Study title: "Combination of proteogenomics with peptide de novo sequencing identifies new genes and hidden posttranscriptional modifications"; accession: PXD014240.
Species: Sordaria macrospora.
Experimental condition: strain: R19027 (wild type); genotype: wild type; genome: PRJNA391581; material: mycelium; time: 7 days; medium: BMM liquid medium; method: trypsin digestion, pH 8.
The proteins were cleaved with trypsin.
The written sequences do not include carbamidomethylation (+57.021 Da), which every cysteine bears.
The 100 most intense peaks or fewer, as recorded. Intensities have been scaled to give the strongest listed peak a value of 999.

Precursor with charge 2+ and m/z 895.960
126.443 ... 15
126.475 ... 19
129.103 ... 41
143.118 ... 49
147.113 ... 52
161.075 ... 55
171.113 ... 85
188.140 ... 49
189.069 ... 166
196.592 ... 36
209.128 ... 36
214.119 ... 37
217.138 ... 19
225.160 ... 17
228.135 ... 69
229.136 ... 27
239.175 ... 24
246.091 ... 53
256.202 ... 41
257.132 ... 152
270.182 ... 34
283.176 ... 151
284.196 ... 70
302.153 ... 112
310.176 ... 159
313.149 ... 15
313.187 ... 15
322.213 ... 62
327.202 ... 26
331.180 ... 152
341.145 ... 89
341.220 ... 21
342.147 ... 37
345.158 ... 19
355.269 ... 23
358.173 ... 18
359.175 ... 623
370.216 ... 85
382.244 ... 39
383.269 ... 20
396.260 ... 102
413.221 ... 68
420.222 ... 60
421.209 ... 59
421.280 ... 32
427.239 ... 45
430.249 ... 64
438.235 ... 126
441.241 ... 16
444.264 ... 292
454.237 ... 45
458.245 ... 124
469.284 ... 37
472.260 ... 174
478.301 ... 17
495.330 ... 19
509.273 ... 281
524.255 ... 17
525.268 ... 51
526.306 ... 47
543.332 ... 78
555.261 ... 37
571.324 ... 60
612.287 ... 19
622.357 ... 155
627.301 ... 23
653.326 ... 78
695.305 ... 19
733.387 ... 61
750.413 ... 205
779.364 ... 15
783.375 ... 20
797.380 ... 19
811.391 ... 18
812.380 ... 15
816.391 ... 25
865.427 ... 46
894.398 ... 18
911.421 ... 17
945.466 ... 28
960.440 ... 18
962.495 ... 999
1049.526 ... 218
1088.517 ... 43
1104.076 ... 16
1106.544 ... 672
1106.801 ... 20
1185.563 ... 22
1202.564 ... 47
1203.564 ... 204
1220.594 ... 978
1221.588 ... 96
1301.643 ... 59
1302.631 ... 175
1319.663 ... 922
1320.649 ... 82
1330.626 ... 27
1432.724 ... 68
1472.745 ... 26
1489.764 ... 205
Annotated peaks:
147.113  y1 +K
310.176  y2 +Y
438.235  y3 +Q
509.273  y4 +A
622.357  y5 +L
750.413  y6 +Q
962.495  y8 +PD
1049.526  y9 +S
525.268  y9++
1106.544  y10 +G
1220.594  y11 +N
1319.663  y12 +V
1489.764  y14 +GI
189.069  b2 +GM
302.153  b3 +I
359.175  b4 +G
472.260  b5 +I
571.324  b6 +V
129.103  y1-H2O
420.222  y3-H2O
421.209  y3-NH3
733.387  y6-NH3
945.466  y8-NH3
1203.564  y11-NH3
1301.643  y12-H2O
1302.631  y12-NH3
1472.745  y14-NH3
161.075  a2
331.180  a4
444.264  a5
543.332  a6
143.118  int. IG-CO
171.113  int. IG
214.119  int. VN
270.182  int. GIV
284.196  int. IGI
313.187  int. QLA
327.202  int. IVN
341.145  int. PDQ
358.173  int. VNGS
383.269  int. IGIV
653.326  int. PDQLAQ
342.147  int. PDQ iso1
1221.588  y11 iso1
Best hit: GMIGIVNGSPDQLAQYK 99%
Chemical formula: C78H127N21O25S
Matched intensity: 78%
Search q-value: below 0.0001
Source protein: Extracellular serine-rich protein (SMACR_07157, A0A8S8ZQM1)
Neutral mass: 1789.905 Da